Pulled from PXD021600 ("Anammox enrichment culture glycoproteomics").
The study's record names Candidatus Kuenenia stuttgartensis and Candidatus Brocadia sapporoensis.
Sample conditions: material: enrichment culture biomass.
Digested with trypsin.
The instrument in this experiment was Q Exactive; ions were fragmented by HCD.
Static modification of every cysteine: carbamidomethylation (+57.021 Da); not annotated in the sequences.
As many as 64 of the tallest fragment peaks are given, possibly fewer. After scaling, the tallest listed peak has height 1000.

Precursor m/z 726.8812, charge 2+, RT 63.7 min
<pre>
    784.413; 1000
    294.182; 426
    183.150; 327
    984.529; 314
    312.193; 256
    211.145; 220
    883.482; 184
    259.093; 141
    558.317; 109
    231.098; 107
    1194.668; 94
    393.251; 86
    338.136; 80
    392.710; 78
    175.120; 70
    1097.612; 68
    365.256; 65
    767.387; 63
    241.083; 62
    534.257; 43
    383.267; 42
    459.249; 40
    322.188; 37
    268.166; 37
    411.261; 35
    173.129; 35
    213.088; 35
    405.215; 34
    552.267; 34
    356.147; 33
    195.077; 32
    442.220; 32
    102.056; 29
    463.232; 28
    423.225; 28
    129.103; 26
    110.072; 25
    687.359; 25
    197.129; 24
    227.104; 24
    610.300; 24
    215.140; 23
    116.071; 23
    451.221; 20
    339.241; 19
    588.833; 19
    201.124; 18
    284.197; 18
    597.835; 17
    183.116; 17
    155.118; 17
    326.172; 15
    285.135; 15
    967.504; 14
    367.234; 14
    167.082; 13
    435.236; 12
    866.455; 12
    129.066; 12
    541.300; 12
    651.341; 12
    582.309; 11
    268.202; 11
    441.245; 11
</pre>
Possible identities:
1) EEPLTVPEVHFR | high
PTMs: none
Theoretical neutral mass: 1451.7409 Da
Backbone bonds with an ion: 10 of 11
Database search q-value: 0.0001
Neutral mass: 1451.748 Da
Order not fixed by the main ion series: none
Matched peaks: y1 = 175.120; y2 = 322.188; y3 = 459.249; y4 = 558.317; y5 = 687.359; y6 = 784.413; y6^2+ = 392.710; y7 = 883.482; y8 = 984.529; y9 = 1097.612; y10 = 1194.668; y10^2+ = 597.835; b2 = 259.093; b3 = 356.147; y3-NH3 = 442.220; y6-NH3 = 767.387; y7-NH3 = 866.455; y8-NH3 = 967.504; y10-H2O^2+ = 588.833; b2-H2O = 241.083; b3-H2O = 338.136; b4-H2O = 451.221; b5-H2O = 552.267; b6-H2O = 651.341; a1 = 102.056; a2 = 231.098; internal TV-CO = 173.129; internal PL-CO = 183.150; internal VP = 197.129; internal TV = 201.124; internal PL = 211.145; internal LT = 215.140; internal EP = 227.104; internal HF = 285.135; internal PLT-H2O = 294.182; internal PLT = 312.193; internal VPE = 326.172; internal PLTV = 411.261; internal PEVH = 463.232; internal PEVHF = 610.300; immonium H = 110.072